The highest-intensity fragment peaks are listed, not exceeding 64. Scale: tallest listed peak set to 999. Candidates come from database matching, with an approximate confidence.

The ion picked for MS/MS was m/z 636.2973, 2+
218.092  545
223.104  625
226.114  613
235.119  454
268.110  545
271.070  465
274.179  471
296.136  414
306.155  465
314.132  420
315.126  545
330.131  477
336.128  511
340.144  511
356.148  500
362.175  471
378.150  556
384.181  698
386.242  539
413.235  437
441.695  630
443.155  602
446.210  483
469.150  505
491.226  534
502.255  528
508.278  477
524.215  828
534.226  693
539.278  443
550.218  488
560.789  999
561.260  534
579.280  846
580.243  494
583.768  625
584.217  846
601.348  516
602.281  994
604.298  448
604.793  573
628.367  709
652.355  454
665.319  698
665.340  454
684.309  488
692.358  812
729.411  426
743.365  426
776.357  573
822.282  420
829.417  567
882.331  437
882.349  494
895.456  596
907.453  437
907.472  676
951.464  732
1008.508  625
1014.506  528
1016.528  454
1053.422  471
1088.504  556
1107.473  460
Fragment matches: [(579.280, "y5"), (692.358, "y6 +L"), (829.417, "y7 +H"), (314.132, "b3 +SPE"), (561.260, "y5-H2O"), (583.768, "y10-H2O++"), (1107.473, "b10-H2O"), (604.298, "prec-CH4SO++")]
Likeliest peptide: SPEEHLEGVM[Oxidation]K
ID confidence: fairly high
PTMs: oxidation on M10
Molecular formula: C53H86N14O20S
Matched intensity: 13%
Bonds covered: 4 of 10
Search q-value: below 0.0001
Measured neutral mass: 1270.580 Da

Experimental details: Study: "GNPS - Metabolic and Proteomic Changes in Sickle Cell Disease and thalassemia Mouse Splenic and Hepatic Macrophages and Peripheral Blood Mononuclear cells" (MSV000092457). Organism of origin: Mus musculus. Experimental condition: material: spleen macrophages; health: beta-thalassemia; genotype: Hbbth3/+ (heterozygous beta1/beta2 globin deletion). The proteins had been digested by trypsin. The data come from timsTOF Pro 2.